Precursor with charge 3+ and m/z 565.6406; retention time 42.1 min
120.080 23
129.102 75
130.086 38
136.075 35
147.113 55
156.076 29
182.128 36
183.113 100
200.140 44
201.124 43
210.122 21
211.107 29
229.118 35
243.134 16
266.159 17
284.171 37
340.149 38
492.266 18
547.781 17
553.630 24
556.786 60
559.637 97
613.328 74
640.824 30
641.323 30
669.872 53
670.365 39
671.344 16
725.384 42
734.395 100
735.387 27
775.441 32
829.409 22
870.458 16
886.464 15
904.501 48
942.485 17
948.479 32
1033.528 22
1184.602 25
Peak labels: y_1 +K (147.113), y_2 +H (284.171), y_10^2 (613.328), y_11^2 +L (669.872), y_12^2 +E (734.395), b_8^2 (492.266), b_9^2 +E (556.786), y_1-18 (129.102), y_1-17 (130.086), y_2-18 (266.159), y_12-18^2 (725.384), b_2-18 (210.122), b_2-17 (211.107), b_3-17 (340.149), b_9-18^2 (547.781), b_11-18^2 (640.824), b_11-17^2 (641.323), a_2 (200.140), precursor-18^3 (559.637), int. SL-18 (183.113), int. SL (201.124), int. VE (229.118), int. EL (243.134)
Ranking: {"QVELIERDEVSLHK": "99%"}
Formula: C73H123N21O25; Share of listed intensity explained: 70%; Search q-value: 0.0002; Protein: E3 ubiquitin-protein ligase BRE1A (Rnf20, Q5DTM8); Position in protein: 419-432; Neutral mass: 1693.900 Da; Residues whose order the peaks leave open: Q1-V2, I5-D8, V10-L12

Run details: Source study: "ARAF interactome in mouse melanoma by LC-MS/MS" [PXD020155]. This one is from Mus musculus. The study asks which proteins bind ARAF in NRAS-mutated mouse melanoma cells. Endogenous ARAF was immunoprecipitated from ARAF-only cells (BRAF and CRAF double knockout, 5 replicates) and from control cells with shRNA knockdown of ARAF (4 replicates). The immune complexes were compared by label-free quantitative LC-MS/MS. Sample conditions: strain: NRAS-mutated mouse melanoma cells; material: cultured melanoma cells; medium: HAM F-12 with 10% fetal bovine serum; extract: anti-ARAF immunoprecipitation, on-bead tryptic digest. For digestion, trypsin was used. How were the spectra acquired? On Q Exactive HF-X, using HCD.